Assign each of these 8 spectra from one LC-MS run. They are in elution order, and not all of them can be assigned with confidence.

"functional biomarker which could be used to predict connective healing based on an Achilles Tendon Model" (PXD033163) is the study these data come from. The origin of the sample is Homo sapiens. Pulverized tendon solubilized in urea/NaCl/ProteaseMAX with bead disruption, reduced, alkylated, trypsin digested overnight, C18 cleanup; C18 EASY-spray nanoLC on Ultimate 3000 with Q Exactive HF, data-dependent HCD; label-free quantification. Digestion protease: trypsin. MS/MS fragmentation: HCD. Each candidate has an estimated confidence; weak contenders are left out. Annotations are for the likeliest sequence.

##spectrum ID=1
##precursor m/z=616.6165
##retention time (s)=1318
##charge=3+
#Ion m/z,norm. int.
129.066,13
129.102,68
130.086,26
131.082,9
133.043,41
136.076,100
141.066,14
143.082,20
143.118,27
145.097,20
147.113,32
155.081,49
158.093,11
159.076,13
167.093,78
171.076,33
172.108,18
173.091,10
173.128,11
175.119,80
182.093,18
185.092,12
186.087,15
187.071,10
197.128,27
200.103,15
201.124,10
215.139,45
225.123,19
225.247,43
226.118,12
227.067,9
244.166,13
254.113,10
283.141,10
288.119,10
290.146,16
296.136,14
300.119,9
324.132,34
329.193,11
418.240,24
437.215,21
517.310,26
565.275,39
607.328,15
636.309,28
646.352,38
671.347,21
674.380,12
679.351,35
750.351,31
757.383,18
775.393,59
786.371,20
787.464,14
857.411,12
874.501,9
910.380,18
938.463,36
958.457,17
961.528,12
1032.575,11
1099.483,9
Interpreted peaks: {"133.043": "C(cam) immonium", "136.076": "Y immonium", "158.093": "y1-NH3", "167.093": "a1", "172.108": "int QA-CO", "175.119": "y1", "186.087": "int AN", "200.103": "int QA", "283.141": "b4++", "290.146": "y2", "296.136": "a2", "324.132": "b2", "418.240": "y3", "437.215": "b3", "517.310": "y4", "565.275": "b4", "636.309": "b5", "646.352": "y5", "750.351": "b6", "757.383": "y6-H2O", "775.393": "y6", "910.380": "b7", "938.463": "y7"}
Ranked matches: {"(+57.02)-HELQANC(+57.02)YEEVKDR": 0.45, "H(+57.02)ELQANC(+57.02)YEEVKDR": 0.20, "HE(+57.02)LQANC(+57.02)YEEVKDR": 0.05}

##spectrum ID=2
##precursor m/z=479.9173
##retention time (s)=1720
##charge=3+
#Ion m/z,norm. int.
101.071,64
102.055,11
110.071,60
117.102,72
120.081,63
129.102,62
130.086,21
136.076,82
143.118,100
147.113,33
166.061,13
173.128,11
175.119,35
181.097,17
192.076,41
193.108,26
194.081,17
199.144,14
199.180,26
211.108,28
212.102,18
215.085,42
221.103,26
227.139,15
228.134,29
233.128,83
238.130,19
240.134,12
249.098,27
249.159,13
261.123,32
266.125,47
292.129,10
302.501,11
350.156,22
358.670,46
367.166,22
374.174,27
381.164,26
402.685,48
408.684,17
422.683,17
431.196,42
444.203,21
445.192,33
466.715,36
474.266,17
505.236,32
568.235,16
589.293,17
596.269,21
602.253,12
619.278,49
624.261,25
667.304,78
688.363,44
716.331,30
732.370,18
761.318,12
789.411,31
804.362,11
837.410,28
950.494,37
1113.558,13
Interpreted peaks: {"101.071": "Q immonium", "120.081": "F immonium", "129.102": "y1-H2O", "130.086": "y1-NH3", "136.076": "Y immonium", "147.113": "y1", "211.108": "b2-NH3", "228.134": "b2", "837.410": "y6", "950.494": "y7", "1113.558": "y8"}
Ranked matches: {"VQPYLDDFQK(+57.02)K": 0.35, "VQPYLDD(+57.02)FQKK": 0.20, "VQPYLD(+57.02)DFQKK": 0.15}

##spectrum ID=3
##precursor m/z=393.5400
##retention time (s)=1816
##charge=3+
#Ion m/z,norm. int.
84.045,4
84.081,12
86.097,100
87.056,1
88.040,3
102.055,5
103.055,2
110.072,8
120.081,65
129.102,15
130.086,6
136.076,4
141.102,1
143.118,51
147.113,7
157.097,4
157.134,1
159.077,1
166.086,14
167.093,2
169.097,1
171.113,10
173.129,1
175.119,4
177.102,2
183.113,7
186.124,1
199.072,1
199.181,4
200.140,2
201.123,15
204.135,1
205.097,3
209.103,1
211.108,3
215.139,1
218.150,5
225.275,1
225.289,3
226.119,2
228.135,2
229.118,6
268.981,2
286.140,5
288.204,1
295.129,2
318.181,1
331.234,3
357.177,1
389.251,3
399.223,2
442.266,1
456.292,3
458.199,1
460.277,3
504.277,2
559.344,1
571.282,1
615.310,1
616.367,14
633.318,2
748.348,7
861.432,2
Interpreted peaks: {"84.045": "E-H2O immonium", "84.081": "K-NH3 immonium", "86.097": "L/I immonium", "88.040": "D immonium", "102.055": "E immonium", "120.081": "F immonium", "129.102": "y1-H2O", "130.086": "y1-NH3", "143.118": "int GL-CO", "147.113": "y1", "171.113": "int GL", "177.102": "a2", "201.123": "int LD-CO", "205.097": "b2", "229.118": "int LD", "318.181": "b3", "389.251": "y3", "399.223": "int GLLD", "504.277": "y4", "615.310": "y5-H2O", "633.318": "y5", "748.348": "y6", "861.432": "y7"}
Ranked matches: {"FGLLDEDGK(+57.02)K": 0.70}

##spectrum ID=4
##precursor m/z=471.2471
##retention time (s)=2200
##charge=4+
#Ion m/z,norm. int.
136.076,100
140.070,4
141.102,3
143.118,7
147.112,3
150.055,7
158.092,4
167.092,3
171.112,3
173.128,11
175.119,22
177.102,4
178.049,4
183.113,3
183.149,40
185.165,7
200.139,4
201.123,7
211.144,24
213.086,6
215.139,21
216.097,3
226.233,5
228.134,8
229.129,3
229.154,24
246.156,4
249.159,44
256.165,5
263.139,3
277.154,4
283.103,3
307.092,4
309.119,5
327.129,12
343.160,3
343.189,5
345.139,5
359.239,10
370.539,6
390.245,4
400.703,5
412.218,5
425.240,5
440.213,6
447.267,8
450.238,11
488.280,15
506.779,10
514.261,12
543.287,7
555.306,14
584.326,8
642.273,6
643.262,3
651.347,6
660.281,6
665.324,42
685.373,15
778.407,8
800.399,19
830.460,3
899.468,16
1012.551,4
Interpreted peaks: {"158.092": "y1-NH3", "175.119": "y1", "213.086": "b2-H2O", "229.129": "y5+++", "327.129": "b3-H2O", "343.160": "int NLD", "343.189": "y5++", "345.139": "b3", "370.539": "y9+++", "390.245": "y3", "400.703": "y6++", "425.240": "int PLVD", "440.213": "b4-H2O", "450.238": "y7++", "506.779": "y8++", "555.306": "y9++", "584.326": "y4", "642.273": "b6-H2O", "643.262": "b6-NH3", "660.281": "b6", "685.373": "y5", "800.399": "y6", "899.468": "y7", "1012.551": "y8"}
Ranked matches: {"ETNLDSLPLVDTH(+57.02)SKR": 0.50, "ETNLDSLPLVDTHSK(+57.02)R": 0.20}

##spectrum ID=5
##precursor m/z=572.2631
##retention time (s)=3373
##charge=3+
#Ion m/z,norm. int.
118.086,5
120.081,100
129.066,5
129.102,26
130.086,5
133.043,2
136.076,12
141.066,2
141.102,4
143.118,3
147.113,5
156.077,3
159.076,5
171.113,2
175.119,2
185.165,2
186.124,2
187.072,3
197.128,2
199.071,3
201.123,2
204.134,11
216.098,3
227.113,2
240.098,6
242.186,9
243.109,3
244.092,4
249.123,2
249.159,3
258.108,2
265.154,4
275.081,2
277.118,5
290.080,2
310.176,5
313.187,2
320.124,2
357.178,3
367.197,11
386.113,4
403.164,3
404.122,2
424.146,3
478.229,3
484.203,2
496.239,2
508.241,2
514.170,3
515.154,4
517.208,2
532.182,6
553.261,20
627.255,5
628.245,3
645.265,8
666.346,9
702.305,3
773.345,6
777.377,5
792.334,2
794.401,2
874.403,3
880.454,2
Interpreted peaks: {"120.081": "F immonium", "129.102": "y1-H2O", "130.086": "y1-NH3", "133.043": "C(cam) immonium", "136.076": "Y immonium", "143.118": "int LG-CO", "147.113": "y1", "171.113": "int LG", "216.098": "int GE(+57.02)-CO", "240.098": "int EQ-H2O", "243.109": "b2", "244.092": "int GE(+57.02)", "249.123": "int FE-CO", "258.108": "int EQ", "275.081": "int NC(+57.02)", "277.118": "int FE", "290.080": "int C(+57.02)E", "310.176": "y2", "357.178": "int LGE(+57.02)", "386.113": "b3-NH3", "403.164": "int C(+57.02)EL", "404.122": "int NC(+57.02)E", "478.229": "y3-H2O", "496.239": "y3", "514.170": "b4-H2O", "515.154": "b4-NH3", "517.208": "int NC(+57.02)EL", "532.182": "b4", "553.261": "y4", "627.255": "b5-H2O", "628.245": "b5-NH3", "645.265": "b5", "666.346": "y5", "777.377": "y6-NH3", "792.334": "b6", "794.401": "y6"}
Ranked matches: {"QNC(+57.02)ELFEQLGE(+57.02)YK": 0.75}

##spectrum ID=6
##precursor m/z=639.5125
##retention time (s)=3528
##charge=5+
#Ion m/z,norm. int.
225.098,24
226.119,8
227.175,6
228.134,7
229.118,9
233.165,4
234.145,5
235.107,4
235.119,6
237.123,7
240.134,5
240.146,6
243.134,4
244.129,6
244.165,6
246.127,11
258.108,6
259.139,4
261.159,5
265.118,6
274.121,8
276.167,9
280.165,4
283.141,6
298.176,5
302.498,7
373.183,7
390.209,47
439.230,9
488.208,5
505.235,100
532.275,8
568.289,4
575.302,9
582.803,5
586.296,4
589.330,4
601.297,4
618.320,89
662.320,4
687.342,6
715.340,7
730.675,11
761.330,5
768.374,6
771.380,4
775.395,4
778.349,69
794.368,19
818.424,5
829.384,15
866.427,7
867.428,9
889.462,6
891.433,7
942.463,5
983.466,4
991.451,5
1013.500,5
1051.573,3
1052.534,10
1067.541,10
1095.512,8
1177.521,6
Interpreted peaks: {"225.098": "b2", "227.175": "int LL", "228.134": "int NL", "229.118": "int LD", "233.165": "int IF-CO", "243.134": "int EL", "246.127": "int LC(+57.02)-CO", "259.139": "y2-NH3", "261.159": "int IF", "274.121": "int LC(+57.02)", "276.167": "y2", "373.183": "y3-NH3", "390.209": "y3", "439.230": "b4", "488.208": "y4-NH3", "505.235": "y4", "568.289": "b5-H2O", "586.296": "b5", "601.297": "y5-NH3", "618.320": "y5", "687.342": "a6", "715.340": "b6", "730.675": "b18+++", "761.330": "y6-NH3", "768.374": "b19+++", "778.349": "y6", "829.384": "b7", "891.433": "y7", "942.463": "b8", "1013.500": "b9", "1095.512": "b18++"}
Ranked matches: {"HSTIFENLANK(+57.02)ADRDQYELLC(+57.02)LDNTR": 0.25, "HSTIFENLANKADRDQYE(+57.02)LLC(+57.02)LDNTR": 0.15, "HSTIFENLANKAD(+57.02)RDQYELLC(+57.02)LDNTR": 0.15, "HSTIFENLANKADRD(+57.02)QYELLC(+57.02)LDNTR": 0.15}

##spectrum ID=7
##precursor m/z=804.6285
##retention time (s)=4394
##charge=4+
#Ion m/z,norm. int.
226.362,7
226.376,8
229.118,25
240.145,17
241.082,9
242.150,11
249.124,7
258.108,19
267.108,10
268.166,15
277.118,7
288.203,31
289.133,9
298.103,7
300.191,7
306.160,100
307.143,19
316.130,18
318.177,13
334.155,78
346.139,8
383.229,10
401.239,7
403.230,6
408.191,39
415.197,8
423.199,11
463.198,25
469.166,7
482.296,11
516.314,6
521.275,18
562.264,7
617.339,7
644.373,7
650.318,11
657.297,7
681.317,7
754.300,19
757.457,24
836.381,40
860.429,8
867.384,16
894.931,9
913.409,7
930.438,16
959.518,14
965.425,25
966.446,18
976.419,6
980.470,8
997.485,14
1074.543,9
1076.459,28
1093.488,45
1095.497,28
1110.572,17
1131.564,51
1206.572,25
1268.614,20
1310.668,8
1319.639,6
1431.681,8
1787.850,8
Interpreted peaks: {"288.203": "y2", "300.191": "int VIS", "306.160": "a2", "334.155": "b2", "403.230": "y3", "415.197": "int WEV", "423.199": "int HGID", "463.198": "b3", "469.166": "int SDEH", "516.314": "y4", "562.264": "b4", "644.373": "y5", "657.297": "int PTGTYH", "757.457": "y6", "959.518": "y8", "1074.543": "y9", "1131.564": "y10", "1268.614": "y11", "1431.681": "y12", "1787.850": "y16"}
Ranked matches: {"FWEVISDEHGIDPTGTYHGDSDLQLDRI": 0.99}

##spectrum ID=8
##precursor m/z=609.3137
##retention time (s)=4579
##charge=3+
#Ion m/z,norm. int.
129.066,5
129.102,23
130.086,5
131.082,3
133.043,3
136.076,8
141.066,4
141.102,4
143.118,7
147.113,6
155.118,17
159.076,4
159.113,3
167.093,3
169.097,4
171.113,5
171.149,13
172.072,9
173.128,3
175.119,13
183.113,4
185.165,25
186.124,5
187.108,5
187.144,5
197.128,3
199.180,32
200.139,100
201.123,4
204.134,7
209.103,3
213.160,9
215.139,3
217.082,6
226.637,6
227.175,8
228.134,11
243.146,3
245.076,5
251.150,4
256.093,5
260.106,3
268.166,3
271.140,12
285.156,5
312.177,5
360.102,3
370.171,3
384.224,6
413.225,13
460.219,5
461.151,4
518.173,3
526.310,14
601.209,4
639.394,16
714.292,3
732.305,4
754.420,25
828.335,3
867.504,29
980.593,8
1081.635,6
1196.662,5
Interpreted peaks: {"131.082": "int GT-CO", "141.066": "int GT-H2O", "143.118": "int LG-CO", "159.076": "int GT", "171.113": "int LG", "175.119": "y1", "187.144": "int TI-CO", "197.128": "int TI-H2O", "199.180": "int II-CO", "200.139": "a2", "215.139": "int TI", "217.082": "int TD", "227.175": "int II", "228.134": "b2", "245.076": "int DE", "285.156": "b3", "312.177": "y2", "360.102": "int DED", "413.225": "y3", "461.151": "int TDED", "526.310": "y4", "639.394": "y5", "754.420": "y6", "828.335": "b8-H2O", "867.504": "y7", "980.593": "y8", "1081.635": "y9", "1196.662": "y10"}
Ranked matches: {"(+57.02)-GLGTDEDTIIDIITHR": 0.65}